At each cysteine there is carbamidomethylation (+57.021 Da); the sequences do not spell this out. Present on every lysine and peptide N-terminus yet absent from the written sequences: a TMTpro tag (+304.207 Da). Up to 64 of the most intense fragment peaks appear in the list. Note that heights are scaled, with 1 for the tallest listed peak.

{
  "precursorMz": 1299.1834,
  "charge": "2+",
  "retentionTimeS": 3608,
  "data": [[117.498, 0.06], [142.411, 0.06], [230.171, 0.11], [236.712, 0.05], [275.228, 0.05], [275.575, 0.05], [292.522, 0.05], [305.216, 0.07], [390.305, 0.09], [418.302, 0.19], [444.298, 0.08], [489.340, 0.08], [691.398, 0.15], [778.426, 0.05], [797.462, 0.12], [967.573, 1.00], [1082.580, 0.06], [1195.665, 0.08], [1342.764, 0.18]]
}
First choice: LASDSQFSDFLDGLGPAQLVGR
Confidence: 0.90
Runners-up: none
Modifications: only the fixed ones
Formula: C109[13C]7H182N28[15N]2O37
Monoisotopic mass: 2596.3458 Da
Precursor error: +2.5 ppm
Bonds covered: 10 of 21
Precursor neutral mass: 2596.352 Da
Order not shown by the fragments: S3-D4, Q6-D9, G13-L14, G15-Q18, L19-R22
Annotation:
305.216 → tag ion
390.305 → a1
418.302 → b1
444.298 → y4
489.340 → b2
691.398 → b4
778.426 → b5
797.462 → y8
967.573 → y10
1082.580 → y11
1195.665 → y12
1342.764 → y13

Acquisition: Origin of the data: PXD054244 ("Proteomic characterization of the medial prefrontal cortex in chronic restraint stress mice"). Sample from Mus musculus. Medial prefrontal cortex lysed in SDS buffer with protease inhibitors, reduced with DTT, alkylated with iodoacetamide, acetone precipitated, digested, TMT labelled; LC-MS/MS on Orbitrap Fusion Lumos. Sample conditions: material: medial prefrontal cortex. The peptides come from proteins digested with trypsin. Spectra were acquired on Orbitrap Fusion Lumos.